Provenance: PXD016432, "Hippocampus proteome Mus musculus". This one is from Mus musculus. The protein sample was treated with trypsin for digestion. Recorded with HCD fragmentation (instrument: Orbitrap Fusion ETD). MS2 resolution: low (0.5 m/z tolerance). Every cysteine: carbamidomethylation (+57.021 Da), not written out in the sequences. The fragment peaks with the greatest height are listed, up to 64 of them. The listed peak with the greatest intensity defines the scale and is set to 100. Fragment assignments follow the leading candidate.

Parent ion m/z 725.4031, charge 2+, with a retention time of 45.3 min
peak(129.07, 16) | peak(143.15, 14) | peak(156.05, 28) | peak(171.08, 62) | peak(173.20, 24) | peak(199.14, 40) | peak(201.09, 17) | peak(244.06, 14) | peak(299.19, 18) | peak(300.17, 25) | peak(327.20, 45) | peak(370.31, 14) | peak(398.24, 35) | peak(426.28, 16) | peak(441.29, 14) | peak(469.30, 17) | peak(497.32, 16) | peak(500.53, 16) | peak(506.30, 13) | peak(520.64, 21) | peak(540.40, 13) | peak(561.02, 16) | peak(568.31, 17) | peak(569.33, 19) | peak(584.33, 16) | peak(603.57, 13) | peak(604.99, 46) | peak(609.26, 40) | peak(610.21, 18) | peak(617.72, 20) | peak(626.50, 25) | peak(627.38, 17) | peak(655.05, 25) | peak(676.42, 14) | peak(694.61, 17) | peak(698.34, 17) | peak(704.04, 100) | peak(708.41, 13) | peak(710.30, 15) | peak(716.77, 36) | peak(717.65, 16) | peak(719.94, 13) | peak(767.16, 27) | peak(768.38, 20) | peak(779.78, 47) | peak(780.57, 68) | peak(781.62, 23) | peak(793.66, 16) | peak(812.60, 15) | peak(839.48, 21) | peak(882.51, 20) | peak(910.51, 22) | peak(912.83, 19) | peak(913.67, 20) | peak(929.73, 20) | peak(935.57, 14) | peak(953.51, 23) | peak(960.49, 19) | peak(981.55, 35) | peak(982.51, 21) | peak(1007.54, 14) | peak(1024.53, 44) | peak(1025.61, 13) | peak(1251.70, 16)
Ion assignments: 156.05 = y1 +H | 698.34 = y5 | 882.51 = y7 +AL | 953.51 = y8 +A | 1024.53 = y9 +A | 1251.70 = y12 +AGV | 626.50 = y12 2+ | 199.14 = b2 +VV | 327.20 = b4 +AG | 426.28 = b5 +V | 497.32 = b6 +A | 568.31 = b7 +A | 960.49 = b11 | 609.26 = y4-H2O | 1007.54 = y9-NH3 | 171.08 = a2 | 299.19 = a4 | 398.24 = a5 | 469.30 = a6 | 716.77 = p-H2O 2+ | 610.21 = y4-H2O isotope | 1025.61 = y9 isotope
Candidate peptides:
1) VVAGVAAALAHK[+43.0058]YH (prob. 90%)
Formula: C66H104N20O17
Theoretical neutral mass: 1448.7888 Da
Share of listed intensity explained: 38%
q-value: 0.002
Neutral mass: 1448.792 Da